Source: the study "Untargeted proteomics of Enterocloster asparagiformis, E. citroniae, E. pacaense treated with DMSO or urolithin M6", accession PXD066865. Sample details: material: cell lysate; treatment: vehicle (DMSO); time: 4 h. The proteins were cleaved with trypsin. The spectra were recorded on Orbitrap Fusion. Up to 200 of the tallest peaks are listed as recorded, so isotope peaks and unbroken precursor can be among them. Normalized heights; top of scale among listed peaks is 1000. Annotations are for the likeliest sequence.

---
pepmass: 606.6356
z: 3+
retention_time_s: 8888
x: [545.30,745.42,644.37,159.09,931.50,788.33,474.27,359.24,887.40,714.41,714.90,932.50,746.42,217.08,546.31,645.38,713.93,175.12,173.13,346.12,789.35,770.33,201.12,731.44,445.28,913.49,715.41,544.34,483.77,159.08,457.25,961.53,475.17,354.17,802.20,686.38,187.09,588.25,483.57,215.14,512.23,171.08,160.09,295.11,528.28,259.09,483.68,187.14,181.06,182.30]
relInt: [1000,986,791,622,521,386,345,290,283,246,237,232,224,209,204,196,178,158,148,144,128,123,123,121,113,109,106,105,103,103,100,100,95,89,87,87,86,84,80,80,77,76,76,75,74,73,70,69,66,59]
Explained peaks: immonium W (159.09) | immonium W isotope (160.09) | int TV-CO (173.13) | y1 (175.12) | int TV (201.12) | b2 (217.08) | int EE (259.09) | b3 (346.12) | y3 (359.24) | y4 (474.27) | b4 (475.17) | y5-NH3 (528.28) | y5 (545.30) | y5 isotope (546.31) | b5 (588.25) | y6 (644.37) | y6 isotope (645.38) | y7 (745.42) | y7 isotope (746.42) | b7-H2O (770.33) | b7 (788.33) | b8 (887.40) | y8-H2O (913.49) | y8 (931.50) | y8 isotope (932.50)
Call: TDEELEAVWTVADALR (prob. 99%)
PTMs: none
Formula: C79H124N20O29
Mass error: +0.4 ppm
Explained intensity: 74%
Bond coverage: 12 of 15
Residues whose order the peaks leave open: T1-D2, E6-A7, A14-L15